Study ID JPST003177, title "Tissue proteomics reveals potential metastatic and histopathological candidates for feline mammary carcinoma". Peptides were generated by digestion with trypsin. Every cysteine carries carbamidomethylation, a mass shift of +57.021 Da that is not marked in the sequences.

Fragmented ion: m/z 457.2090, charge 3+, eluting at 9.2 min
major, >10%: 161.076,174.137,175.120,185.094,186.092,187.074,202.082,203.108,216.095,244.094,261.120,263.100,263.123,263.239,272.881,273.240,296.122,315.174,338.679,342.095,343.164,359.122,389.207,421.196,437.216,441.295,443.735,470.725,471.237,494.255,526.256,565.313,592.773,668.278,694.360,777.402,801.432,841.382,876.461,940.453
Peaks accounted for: y1+ +R 175.120; y3+ +FD 437.216; y4+ +K 565.313; y5+ +E 694.360; y6+ +M[+15.9949] 841.382; y6++ 421.196; y7+ +V 940.453; y7++ 470.725; b2+ +AD 187.074; y5-H2O++ 338.679; y7-CH4SO+ 876.461; y8-H2O++ 526.256; internal NE 244.094; internal NEV 343.164; internal DNE 359.122
Candidate: ADNEVM[+15.9949]EKFDR
Match probability: 99%
Modified residues: oxidation on M6
Mass error: +5.2 ppm
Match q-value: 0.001
Observed mass: 1368.605 Da
Order taken from the database: A1-D2, N3-E4, F9-D10